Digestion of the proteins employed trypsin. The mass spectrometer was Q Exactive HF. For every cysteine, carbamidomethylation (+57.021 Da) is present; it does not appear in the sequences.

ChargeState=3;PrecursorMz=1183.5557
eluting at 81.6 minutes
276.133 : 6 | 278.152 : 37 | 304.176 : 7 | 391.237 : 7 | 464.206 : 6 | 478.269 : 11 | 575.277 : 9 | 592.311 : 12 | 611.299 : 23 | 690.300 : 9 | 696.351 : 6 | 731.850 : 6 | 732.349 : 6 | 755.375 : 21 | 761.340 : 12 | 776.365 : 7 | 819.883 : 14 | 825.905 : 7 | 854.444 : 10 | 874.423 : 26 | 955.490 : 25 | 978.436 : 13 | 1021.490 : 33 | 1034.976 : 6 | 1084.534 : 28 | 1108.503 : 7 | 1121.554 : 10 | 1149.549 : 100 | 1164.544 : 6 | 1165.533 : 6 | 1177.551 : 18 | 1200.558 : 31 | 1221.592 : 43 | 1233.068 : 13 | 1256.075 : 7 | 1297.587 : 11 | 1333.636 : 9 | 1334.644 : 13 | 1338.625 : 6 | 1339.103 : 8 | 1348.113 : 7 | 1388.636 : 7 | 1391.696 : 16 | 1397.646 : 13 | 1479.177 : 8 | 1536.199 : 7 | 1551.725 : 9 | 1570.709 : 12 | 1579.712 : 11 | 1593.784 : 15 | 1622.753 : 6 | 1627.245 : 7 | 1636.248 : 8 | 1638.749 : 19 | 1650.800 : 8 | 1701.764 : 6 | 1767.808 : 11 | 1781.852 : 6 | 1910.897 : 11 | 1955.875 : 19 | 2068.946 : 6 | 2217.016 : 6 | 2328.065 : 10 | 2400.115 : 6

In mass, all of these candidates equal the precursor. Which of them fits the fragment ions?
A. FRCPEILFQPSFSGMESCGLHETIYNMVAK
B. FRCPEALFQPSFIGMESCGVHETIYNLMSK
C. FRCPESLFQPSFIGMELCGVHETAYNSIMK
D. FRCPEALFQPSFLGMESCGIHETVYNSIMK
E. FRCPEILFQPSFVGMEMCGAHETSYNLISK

Result: D, FRCPEALFQPSFLGMESCGIHETVYNSIMK. Series b and y, matched ions: 5 for A, 35 for B, 16 for C, 49 for D and 4 for E.

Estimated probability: 99%
Marked peaks: 276.133 (int FQ); 278.152 (y2); 304.176 (b2); 391.237 (y3); 464.206 (b3); 478.269 (y4); 575.277 (b9(2+)); 592.311 (y5); 611.299 (y10(2+)); 690.300 (b5); 696.351 (y12(2+)); 731.850 (b12-H2O(2+)); 732.349 (b12-NH3(2+)); 755.375 (y6); 761.340 (b6); 776.365 (y13(2+)); 819.883 (y14(2+)); 825.905 (b14(2+)); 854.444 (y7); 874.423 (b7); 955.490 (y8); 978.436 (y17(2+)); 1021.490 (b8); 1034.976 (y18(2+)); 1084.534 (y9); 1108.503 (y19(2+)); 1121.554 (a9); 1149.549 (b9); 1164.544 (b20(2+)); 1177.551 (parent-H2O(3+)); 1200.558 (y21(2+)); 1221.592 (y10); 1233.068 (b21(2+)); 1256.075 (y22-NH3(2+)); 1297.587 (b22(2+)); 1333.636 (b11); 1334.644 (b11 isotope); 1339.103 (b23-H2O(2+)); 1348.113 (b23(2+)); 1388.636 (b24-H2O(2+)); 1391.696 (y12); 1397.646 (b24(2+)); 1479.177 (b25(2+)); 1536.199 (b26(2+)); 1551.725 (y13); 1570.709 (b27-H2O(2+)); 1579.712 (b27(2+)); 1593.784 (b13); 1627.245 (b28-H2O(2+)); 1636.248 (b28(2+)); 1638.749 (y14); 1650.800 (b14); 1701.764 (b29(2+)); 1767.808 (y15); 1781.852 (b15); 1910.897 (b16); 1955.875 (y17); 2068.946 (y18); 2328.065 (b20); 2400.115 (y21)